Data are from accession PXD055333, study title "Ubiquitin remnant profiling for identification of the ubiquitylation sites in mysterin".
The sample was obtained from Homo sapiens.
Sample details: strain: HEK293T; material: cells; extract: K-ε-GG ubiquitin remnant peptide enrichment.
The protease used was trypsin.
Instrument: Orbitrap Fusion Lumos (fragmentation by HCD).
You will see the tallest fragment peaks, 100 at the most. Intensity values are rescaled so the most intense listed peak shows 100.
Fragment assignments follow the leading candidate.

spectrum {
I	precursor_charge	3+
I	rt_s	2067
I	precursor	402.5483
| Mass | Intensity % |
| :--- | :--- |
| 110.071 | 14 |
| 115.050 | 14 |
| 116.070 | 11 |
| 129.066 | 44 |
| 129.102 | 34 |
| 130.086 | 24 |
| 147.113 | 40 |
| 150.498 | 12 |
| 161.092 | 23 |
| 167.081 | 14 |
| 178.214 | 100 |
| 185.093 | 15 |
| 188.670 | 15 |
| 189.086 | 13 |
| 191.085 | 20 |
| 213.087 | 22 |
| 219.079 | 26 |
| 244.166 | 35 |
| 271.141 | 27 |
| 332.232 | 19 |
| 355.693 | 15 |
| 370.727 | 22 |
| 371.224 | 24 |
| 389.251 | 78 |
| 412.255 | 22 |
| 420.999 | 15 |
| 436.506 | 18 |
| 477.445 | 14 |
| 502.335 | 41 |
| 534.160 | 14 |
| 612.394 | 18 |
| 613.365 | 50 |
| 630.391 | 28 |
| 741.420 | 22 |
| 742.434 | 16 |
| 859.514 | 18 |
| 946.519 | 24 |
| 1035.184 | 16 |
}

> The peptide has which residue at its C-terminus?
That is lysine (K).

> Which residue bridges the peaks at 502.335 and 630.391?
Measured gap 128.056 versus residue mass 128.059: a match to glutamine (Q).

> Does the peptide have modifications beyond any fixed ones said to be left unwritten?
Yes, the peptide carries a diglycine remnant of ubiquitin on K9.

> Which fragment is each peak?
y1 = 147.113; y2 = 389.251; y3 = 502.335; y4 = 630.391; y7 = 946.519; b2 = 129.066; y1-H2O = 129.102; y1-NH3 = 130.086; y4-NH3 = 613.365; y5-NH3 = 741.420

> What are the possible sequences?
GAMSTQQIK[GG]K (99%)

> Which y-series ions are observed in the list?
y1, y2, y3, y4 and y7.

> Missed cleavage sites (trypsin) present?
No, none.